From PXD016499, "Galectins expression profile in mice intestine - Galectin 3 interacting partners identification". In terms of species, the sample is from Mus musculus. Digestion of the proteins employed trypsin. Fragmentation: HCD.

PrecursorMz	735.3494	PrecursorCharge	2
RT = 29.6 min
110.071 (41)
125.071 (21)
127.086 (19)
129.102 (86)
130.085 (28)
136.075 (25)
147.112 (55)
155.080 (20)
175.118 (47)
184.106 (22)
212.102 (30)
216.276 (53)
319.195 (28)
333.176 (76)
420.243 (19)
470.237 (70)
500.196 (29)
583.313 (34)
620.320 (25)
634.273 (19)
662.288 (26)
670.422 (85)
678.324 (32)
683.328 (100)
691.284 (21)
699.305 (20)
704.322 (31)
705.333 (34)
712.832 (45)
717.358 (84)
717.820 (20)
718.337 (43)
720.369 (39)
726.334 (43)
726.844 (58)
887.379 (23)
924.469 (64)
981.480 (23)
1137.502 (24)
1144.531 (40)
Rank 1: (+57.02)-GPNGYGFHLHGEK
P(correct): 0.65
Next best: none in contention
Neutral mass: 1468.684 Da
Peak annotations: 129.102 [y1-18]; 333.176 [y3]; 470.237 [y4]; 924.469 [y8]; 726.844 [parent-17^2]; 147.112 [y1]; 726.334 [parent-18^2]; 110.071 [H immonium]; 1144.531 [y10]; 720.369 [y6]; 583.313 [y5]; 678.324 [y12^2]; 212.102 [b2]; 130.085 [y1-17]; 662.288 [b12^2]; 136.075 [Y immonium]; 1137.502 [b10]; 887.379 [b8]; 184.106 [a2]